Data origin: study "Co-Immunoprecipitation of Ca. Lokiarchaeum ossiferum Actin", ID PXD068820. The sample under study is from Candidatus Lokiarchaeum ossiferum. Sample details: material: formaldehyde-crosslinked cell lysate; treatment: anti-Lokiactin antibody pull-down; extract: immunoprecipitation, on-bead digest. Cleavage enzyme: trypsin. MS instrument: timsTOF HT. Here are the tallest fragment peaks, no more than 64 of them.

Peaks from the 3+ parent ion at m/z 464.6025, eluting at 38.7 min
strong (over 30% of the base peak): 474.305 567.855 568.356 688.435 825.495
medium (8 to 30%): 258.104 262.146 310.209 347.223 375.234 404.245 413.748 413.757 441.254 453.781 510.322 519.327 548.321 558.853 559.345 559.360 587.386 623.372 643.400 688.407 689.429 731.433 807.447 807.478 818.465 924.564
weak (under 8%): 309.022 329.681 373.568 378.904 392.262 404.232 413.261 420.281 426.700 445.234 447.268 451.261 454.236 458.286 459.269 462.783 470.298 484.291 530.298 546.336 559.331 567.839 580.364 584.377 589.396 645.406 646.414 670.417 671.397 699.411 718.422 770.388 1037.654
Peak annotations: 262.146: y2 +SR; 375.234: y3 +L; 474.305: y4 +V; 587.386: y5 +I; 688.435: y6 +T; 825.495: y7 +H; 924.564: y8 +V; 462.783: y8++; 1037.654: y9 +L; 519.327: y9++; 567.855: y10++ +P; 378.904: y10+++; 258.104: b2 +EQ; 670.417: y6-H2O; 671.397: y6-NH3; 807.478: y7-H2O; 404.245: y7-H2O++; 453.781: y8-H2O++; 510.322: y9-H2O++; 558.853: y10-H2O++; 559.345: y10-NH3++; 623.372: y11-NH3++; 447.268: int. PLVH; 548.321: int. PLVHT; 559.360: y10-H2O++ M+1; 568.356: y10++ M+1
Rank 1: EQPLVHTIVLSR - 0.99
Precursor mass error: -5.4 ppm
Cleavages seen: 9 of 11
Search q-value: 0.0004
Organism: Candidatus Lokiarchaeum
Measured neutral mass: 1390.786 Da